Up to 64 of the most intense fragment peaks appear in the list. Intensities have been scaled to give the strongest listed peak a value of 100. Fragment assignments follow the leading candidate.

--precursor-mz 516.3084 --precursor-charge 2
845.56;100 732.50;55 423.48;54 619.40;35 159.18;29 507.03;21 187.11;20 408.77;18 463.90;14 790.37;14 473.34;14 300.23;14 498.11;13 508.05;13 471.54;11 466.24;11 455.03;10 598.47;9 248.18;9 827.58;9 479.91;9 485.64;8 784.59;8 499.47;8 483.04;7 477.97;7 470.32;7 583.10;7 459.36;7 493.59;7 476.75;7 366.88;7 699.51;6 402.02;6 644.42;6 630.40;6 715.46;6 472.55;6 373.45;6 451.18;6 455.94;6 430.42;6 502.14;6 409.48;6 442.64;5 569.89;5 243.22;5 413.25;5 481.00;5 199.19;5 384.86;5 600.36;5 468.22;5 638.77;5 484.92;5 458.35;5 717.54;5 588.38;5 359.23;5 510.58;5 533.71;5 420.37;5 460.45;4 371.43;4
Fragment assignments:
a2 159.18
b2 187.11
y2 248.18
b3 300.23
y3-18 359.23
b4 413.25
y7^2 423.48
y8-18^2 463.90
y5 619.40
y6-17 715.46
y6 732.50
b7 784.59
y7-18 827.58
y7 845.56
Potential peptides:
#1 SVLINKETK - 0.98
PTMs: none
Chemical formula: C45H82N12O15
Explained intensity: 50%
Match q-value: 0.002
Observed mass: 1030.602 Da

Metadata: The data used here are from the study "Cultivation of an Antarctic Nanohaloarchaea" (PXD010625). Recorded for this sample: run type: fraction series; organism: Candidatus Nanohaloarchaeum antarcticus with Halorubrum lacusprofundi (enrichment co-culture); material: cells (whole cell protein extract); extract: SDS-PAGE gel slice, in-gel trypsin digest; fraction: gel slice 175-315 kDa. Proteins were subjected to digestion with trypsin. The experiment used Orbitrap Fusion Lumos as its mass spectrometer. The fragment scans are low resolution (about ±0.5 m/z).